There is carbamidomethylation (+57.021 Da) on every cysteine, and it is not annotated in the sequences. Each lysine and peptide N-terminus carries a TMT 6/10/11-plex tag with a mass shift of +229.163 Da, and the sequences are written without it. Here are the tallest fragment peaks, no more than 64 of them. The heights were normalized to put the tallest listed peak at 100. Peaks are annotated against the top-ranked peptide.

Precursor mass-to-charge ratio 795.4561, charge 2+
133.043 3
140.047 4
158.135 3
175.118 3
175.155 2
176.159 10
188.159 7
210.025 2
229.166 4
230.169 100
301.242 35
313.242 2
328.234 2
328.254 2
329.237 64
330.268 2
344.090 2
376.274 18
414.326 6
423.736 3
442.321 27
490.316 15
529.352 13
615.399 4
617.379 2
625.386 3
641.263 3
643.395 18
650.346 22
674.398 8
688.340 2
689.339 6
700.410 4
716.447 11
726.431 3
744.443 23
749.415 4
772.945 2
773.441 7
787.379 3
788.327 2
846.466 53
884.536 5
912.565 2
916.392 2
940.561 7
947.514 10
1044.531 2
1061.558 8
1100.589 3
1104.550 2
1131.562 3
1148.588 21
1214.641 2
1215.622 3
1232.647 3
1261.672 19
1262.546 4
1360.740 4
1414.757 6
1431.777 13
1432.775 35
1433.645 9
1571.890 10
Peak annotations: 376.274: y1 +K; 490.316: y2 +N; 650.346: y3 +C; 749.415: y4 +V; 846.466: y5 +P; 423.736: y5^2; 947.514: y6 +T; 1061.558: y7 +N; 1148.588: y8 +S; 1261.672: y9 +I; 329.237: b1 +V; 442.321: b2 +I; 529.352: b3 +S; 643.395: b4 +N; 744.443: b5 +T; 940.561: b7 +PV; 1100.589: b8 +C; 1214.641: b9 +N; 1044.531: y7-17; 1131.562: y8-17; 625.386: b4-18; 726.431: b5-18; 301.242: a1; 414.326: a2; 615.399: a4; 716.447: a5; 912.565: a7; 133.043: Imm-C(cam); 230.169: cleaved tag
Call: VISNTPVCNK, very high
Modifications: only the fixed ones; Molecular formula: C63[13C]8H122N16[15N]2O20S; Calculated monoisotopic mass: 1588.9013 Da; Precursor error: -2.3 ppm; Intensity explained: 73%; Bonds covered: 9 of 9; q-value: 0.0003; Protein match: EGF-like domain-containing protein (NEMVEDRAFT_v1g213913, A7SKZ9); Order not fixed by the main ion series: none

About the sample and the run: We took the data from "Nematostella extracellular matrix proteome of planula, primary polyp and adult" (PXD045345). The sample material stems from Nematostella vectensis. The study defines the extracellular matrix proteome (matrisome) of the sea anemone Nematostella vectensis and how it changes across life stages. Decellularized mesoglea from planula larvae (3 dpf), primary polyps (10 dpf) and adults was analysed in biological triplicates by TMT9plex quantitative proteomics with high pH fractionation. Sample conditions: material: decellularized mesoglea (extracellular matrix). The peptides come from proteins digested with trypsin. Data acquired on Q Exactive.